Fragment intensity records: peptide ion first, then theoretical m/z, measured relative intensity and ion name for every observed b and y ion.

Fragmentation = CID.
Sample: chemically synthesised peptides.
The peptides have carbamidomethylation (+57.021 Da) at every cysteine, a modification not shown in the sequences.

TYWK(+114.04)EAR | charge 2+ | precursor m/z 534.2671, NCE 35
    175.119[4.0] <y1+>
    246.156[12.0] <y2+>
    265.118[14.0] <b2+>
    375.199[15.0] <y3+>
    402.212[100.0] <y5++>
    411.693[1.0] <b5++>
    451.198[6.0] <b3+>
    483.743[6.0] <y6++>
    617.337[27.0] <y4+>
    693.336[6.0] <b4+>
    803.416[68.0] <y5+>
    822.378[8.0] <b5+>
    893.415[6.0] <b6+>

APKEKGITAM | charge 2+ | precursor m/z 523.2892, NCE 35
    150.058[4.0] <y1+>
    169.097[5.0] <b2+>
    221.095[13.0] <y2+>
    297.192[7.0] <b3+>
    322.143[9.0] <y3+>
    362.721[6.0] <b7++>
    413.245[54.0] <b8++>
    426.235[18.0] <b4+>
    435.227[14.0] <y4+>
    439.244[71.0] <y8++>
    448.764[71.0] <b9++>
    487.771[100.0] <y9++>
    492.249[6.0] <y5+>
    554.330[9.0] <b5+>
    611.351[2.0] <b6+>
    620.344[12.0] <y6+>
    724.435[36.0] <b7+>
    749.386[27.0] <y7+>
    825.483[22.0] <b8+>
    877.481[23.0] <y8+>
    896.520[12.0] <b9+>
    974.534[1.0] <y9+>

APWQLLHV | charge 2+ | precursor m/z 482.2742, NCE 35
    169.097[7.0] <b2+>
    255.145[17.0] <y2+>
    355.176[7.0] <b3+>
    368.229[16.0] <y3+>
    398.229[39.0] <y6++>
    423.735[47.0] <b7++>
    446.756[100.0] <y7++>
    481.313[7.0] <y4+>
    483.235[3.0] <b4+>
    596.319[9.0] <b5+>
    609.372[13.0] <y5+>
    709.403[12.0] <b6+>
    795.451[26.0] <y6+>
    846.462[3.0] <b7+>
    892.504[1.0] <y7+>

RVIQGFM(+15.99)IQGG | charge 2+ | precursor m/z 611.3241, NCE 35
    256.177[2.0] <b2+>
    261.119[8.0] <y3+>
    369.261[24.0] <b3+>
    374.203[7.0] <y4+>
    424.726[19.0] <b7++>
    481.268[34.0] <b8++>
    497.319[26.0] <b4+>
    521.239[21.0] <y5+>
    545.297[100.0] <b9++>
    554.341[20.0] <b5+>
    573.808[57.0] <b10++>
    668.307[2.0] <y6+>
    701.409[26.0] <b6+>
    725.329[13.0] <y7+>
    848.445[32.0] <b7+>
    853.387[27.0] <y8+>
    961.529[34.0] <b8+>
    966.471[4.0] <y9+>
    1089.587[2.0] <b9+>

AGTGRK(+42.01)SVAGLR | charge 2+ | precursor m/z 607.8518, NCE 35
    175.119[17.0] <y1+>
    230.114[4.0] <b3+>
    287.135[2.0] <b4+>
    288.203[6.0] <y2+>
    301.685[1.0] <y6++>
    307.174[1.0] <b6++>
    345.224[29.0] <y3+>
    350.690[1.0] <b7++>
    386.737[4.0] <y7++>
    400.225[8.0] <b8++>
    416.262[47.0] <y4+>
    435.743[2.0] <b9++>
    443.236[35.0] <b5+>
    464.254[10.0] <b10++>
    493.299[14.0] <y9++>
    515.330[33.0] <y5+>
    520.796[7.0] <b11++>
    543.823[29.0] <y10++>
    572.333[16.0] <y11++>
    602.362[62.0] <y6+>
    613.342[6.0] <b6+>
    700.374[15.0] <b7+>
    772.468[97.0] <y7+>
    799.442[49.0] <b8+>
    870.479[61.0] <b9+>
    927.501[53.0] <b10+>
    928.569[10.0] <y8+>
    985.590[2.0] <y9+>
    1040.585[100.0] <b11+>
    1086.638[9.0] <y10+>

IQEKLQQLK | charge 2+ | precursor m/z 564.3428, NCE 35
    242.150[20.0] <b2+>
    260.197[5.0] <y2+>
    315.203[1.0] <y5++>
    371.193[15.0] <b3+>
    379.250[4.0] <y6++>
    388.255[8.0] <y3+>
    434.748[17.0] <b7++>
    443.771[5.0] <y7++>
    491.290[7.0] <b8++>
    499.287[64.0] <b4+>
    507.801[25.0] <y8++>
    516.314[15.0] <y4+>
    612.372[12.0] <b5+>
    629.398[32.0] <y5+>
    740.430[11.0] <b6+>
    757.493[27.0] <y6+>
    868.489[100.0] <b7+>
    886.536[78.0] <y7+>
    981.573[14.0] <b8+>
    1014.594[3.0] <y8+>

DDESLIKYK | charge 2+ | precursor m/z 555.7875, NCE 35
    231.061[27.0] <b2+>
    276.181[5.0] <y4++>
    310.176[53.0] <y2+>
    332.723[4.0] <y5++>
    360.104[14.0] <b3+>
    376.239[8.0] <y6++>
    401.203[4.0] <b7++>
    438.271[49.0] <y3+>
    440.761[71.0] <y7++>
    447.136[17.0] <b4+>
    482.735[11.0] <b8++>
    498.274[100.0] <y8++>
    551.355[5.0] <y4+>
    560.220[6.0] <b5+>
    664.439[37.0] <y5+>
    673.304[20.0] <b6+>
    751.471[81.0] <y6+>
    801.399[3.0] <b7+>
    880.514[24.0] <y7+>
    964.462[26.0] <b8+>

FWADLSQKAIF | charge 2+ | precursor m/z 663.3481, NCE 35
    279.170[7.0] <y2+>
    334.155[5.0] <b2+>
    350.207[5.0] <y3+>
    405.192[2.0] <b3+>
    478.302[2.0] <y4+>
    488.748[8.0] <b8++>
    520.219[2.0] <b4+>
    524.267[95.0] <b9++>
    580.809[100.0] <b10++>
    589.814[6.0] <y10++>
    606.361[3.0] <y5+>
    633.303[9.0] <b5+>
    693.393[7.0] <y6+>
    720.335[1.0] <b6+>
    806.477[3.0] <y7+>
    848.394[1.0] <b7+>
    921.504[2.0] <y8+>
    976.489[3.0] <b8+>
    992.541[5.0] <y9+>
    1047.526[54.0] <b9+>
    1160.610[16.0] <b10+>

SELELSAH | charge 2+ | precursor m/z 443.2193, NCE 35
    156.077[2.0] <y1+>
    217.082[53.0] <b2+>
    227.114[17.0] <y2+>
    314.146[20.0] <y3+>
    330.166[26.0] <b3+>
    335.182[12.0] <y6++>
    399.703[4.0] <y7++>
    427.230[26.0] <y4+>
    459.209[10.0] <b4+>
    556.273[39.0] <y5+>
    572.293[10.0] <b5+>
    659.325[2.0] <b6+>
    669.357[100.0] <y6+>

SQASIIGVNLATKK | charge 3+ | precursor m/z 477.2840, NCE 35
    216.098[10.0] <b2+>
    287.135[2.0] <b3+>
    528.842[2.0] <y10++>
    572.358[14.0] <y11++>
    607.877[100.0] <y12++>
    671.906[2.0] <y13++>

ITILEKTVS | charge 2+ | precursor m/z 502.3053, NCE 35
    205.118[5.0] <y2+>
    215.139[27.0] <b2+>
    306.166[1.0] <y3+>
    328.223[10.0] <b3+>
    338.697[1.0] <y6++>
    395.239[27.0] <y7++>
    400.250[4.0] <b7++>
    434.261[18.0] <y4+>
    441.307[72.0] <b4+>
    445.763[9.0] <y8++>
    449.784[23.0] <b8++>
    563.304[53.0] <y5+>
    570.350[15.0] <b5+>
    676.388[59.0] <y6+>
    698.445[8.0] <b6+>
    789.472[100.0] <y7+>
    799.492[25.0] <b7+>
    890.519[10.0] <y8+>
    898.561[49.0] <b8+>